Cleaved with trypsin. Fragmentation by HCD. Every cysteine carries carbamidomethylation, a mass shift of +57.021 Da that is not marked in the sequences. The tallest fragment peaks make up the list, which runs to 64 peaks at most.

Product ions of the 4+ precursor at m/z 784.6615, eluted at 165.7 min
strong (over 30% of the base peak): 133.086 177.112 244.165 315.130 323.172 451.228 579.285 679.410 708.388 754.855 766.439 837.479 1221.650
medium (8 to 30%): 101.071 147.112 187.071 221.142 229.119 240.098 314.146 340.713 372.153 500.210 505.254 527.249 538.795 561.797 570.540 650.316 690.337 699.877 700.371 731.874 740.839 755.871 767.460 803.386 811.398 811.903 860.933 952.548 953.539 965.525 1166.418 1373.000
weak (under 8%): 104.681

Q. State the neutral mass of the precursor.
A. 3134.617 Da, calculated as (m/z − 1.00728) × 4.

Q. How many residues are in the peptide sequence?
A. 29 residues.

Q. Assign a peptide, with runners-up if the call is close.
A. DAQGQPGLERAQQELVPPQQQASPPQLPK
Confidence: very strong, 99%
Could also be: none

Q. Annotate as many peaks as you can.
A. Q immonium 101.071, y1 147.112, b2 187.071, y2 244.165, internal QGQ 314.146, b3 315.130, internal PPQ 323.172, b4 372.153, internal PPQQ 451.228, b5 500.210, y10-NH3^2 538.795, internal PPQQQ 579.285, y6 679.410, b13^2 690.337, y13-NH3^2 699.877, y13^2 708.388, b14^2 754.855, y7 766.439, b15^2 811.398, b15^2 iso1 811.903, y8 837.479, b16^2 860.933, y9 965.525, y11 1221.650

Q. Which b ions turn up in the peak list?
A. b2, b3, b4, b5, b13, b14, b15 and b16.

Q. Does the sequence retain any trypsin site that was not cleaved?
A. The sequence shows 1: after R10.

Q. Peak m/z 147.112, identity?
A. m/z 147.112 represents y1, namely the last residue (K), charge 1+.

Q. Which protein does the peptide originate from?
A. Protein transport protein Sec16A (SEC16A, O15027), residues 1047 to 1075.